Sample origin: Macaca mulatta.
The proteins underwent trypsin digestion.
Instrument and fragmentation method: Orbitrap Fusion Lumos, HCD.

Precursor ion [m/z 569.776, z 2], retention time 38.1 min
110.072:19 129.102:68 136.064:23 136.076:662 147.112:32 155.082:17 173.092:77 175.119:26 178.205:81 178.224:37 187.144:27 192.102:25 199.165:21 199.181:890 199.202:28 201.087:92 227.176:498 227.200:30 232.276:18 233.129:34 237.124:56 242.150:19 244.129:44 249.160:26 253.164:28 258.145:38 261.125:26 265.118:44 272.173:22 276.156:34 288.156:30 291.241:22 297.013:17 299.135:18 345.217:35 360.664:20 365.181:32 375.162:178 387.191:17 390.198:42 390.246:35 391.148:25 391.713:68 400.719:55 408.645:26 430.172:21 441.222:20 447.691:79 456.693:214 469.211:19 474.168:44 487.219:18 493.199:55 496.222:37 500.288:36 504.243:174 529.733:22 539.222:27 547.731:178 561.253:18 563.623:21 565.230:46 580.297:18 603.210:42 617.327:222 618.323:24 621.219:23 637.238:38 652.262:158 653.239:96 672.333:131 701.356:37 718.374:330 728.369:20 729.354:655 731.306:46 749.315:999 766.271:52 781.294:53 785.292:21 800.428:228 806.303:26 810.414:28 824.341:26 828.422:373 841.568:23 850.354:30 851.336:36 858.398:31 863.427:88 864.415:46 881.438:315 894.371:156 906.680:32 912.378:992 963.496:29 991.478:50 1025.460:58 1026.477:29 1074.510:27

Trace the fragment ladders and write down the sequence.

The precursor m/z of 569.776 at charge 2+ translates to a neutral mass of 1137.537 Da.

y ladder as read from the C-terminus, with water plus a proton (19.018) as the base:
y1 147.112: +128.094 = K
y2 276.156: +129.044 = E
y4 565.230: +289.074 = a gap that may be C(+57.02) + E (this step gives no order)
y5 652.262: +87.032 = S
y6 749.315: +97.053 = P
y7 912.378: +163.063 = Y
y8 1025.460: +113.082 = L/I
Gap from the last y ion to MH+: 113.08 = L/I

What the steps support is LLYPS[289.074]EK; they leave the rest open. L is written for L/I.

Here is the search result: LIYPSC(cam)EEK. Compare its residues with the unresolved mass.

C(cam)E accounts for the 289.074 gap (calc. 289.073).
Calculated mass 1137.538 Da; observed 1137.537 Da.

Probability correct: 99%
Assigned peaks: y6 (749.315), y7 (912.378), a2 (199.181), immonium Y (136.076), b2 (227.176), y7²⁺ (456.693), y6²⁺ (375.162), y5 (652.262), y7-H2O (894.371), y7-H2O²⁺ (447.691), y1-H2O (129.102), y8 (1025.460), y6-H2O (731.306), y4 (565.230), int PSC(cam)E (474.168), int PSC(cam)EE (603.210), y2-H2O (258.145), y2 (276.156), int YP-CO (233.129), y1 (147.112), int YP (261.125), y3-H2O (387.191)
Probable second peptide in the scan: LRTEGDGVYTLNNEK (3+), giving y3 (390.198), y4 (504.243), y5 (617.327), b6 (672.333), y6 (718.374), b7 (729.354), b8 (828.422), y7 (881.438)